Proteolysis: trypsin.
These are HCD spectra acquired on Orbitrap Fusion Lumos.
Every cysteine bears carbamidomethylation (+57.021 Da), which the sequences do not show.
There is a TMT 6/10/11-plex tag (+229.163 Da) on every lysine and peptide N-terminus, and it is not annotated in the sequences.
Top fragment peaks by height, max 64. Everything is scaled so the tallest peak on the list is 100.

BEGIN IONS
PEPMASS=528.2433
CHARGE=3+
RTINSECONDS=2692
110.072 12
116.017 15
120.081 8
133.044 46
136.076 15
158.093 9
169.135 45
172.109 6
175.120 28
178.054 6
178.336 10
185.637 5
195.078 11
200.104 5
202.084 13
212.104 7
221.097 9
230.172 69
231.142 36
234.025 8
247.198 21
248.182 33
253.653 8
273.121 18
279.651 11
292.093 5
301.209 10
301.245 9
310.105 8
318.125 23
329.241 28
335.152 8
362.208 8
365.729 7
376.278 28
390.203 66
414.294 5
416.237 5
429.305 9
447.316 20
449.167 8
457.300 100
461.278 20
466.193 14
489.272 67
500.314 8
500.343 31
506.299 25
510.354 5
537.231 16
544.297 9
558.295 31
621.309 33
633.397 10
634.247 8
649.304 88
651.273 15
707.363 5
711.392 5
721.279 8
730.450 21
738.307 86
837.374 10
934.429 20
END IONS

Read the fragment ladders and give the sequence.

The precursor at m/z 528.2433, charge 3+, has a neutral mass of 1581.708 Da.

Stepping through the y ions from the C-terminus, beginning from water plus a proton (19.018):
y1 175.120: +156.102 = R
y2 335.152: +160.032 = C(+57.02)
y3 466.193: +131.041 = M
y4 537.231: +71.038 = A
y5 651.273: +114.042 = N
y6 738.307: +87.034 = S
y7 837.374: +99.067 = V
y8 934.429: +97.055 = P
MH+ exceeds the last y ion by 648.29, corresponding to an unread stretch

b-ion series, N-terminus onward, starting at 1.007 (a proton):
b1 390.203: +389.196 = C(+57.02) with the terminal +229.16
b2 489.272: +99.069 = V
b3 649.304: +160.032 = C(+57.02)

The matching sequence is CVCPVSNAMCR, which has a calculated mass of 1581.709 Da.

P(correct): 0.99
Labelled peaks:
133.04 imm. C(cam)
158.09 y1-NH3
175.12 y1
202.08 internal-SN
230.17 intact tag
273.12 internal-SNA
318.13 y2-NH3
335.15 y2
362.21 a1
390.20 b1
449.17 y3-NH3
461.28 a2
466.19 y3
489.27 b2
537.23 y4
621.31 a3
634.25 y5-NH3
649.30 b3
651.27 y5
721.28 y6-NH3
738.31 y6
837.37 y7
934.43 y8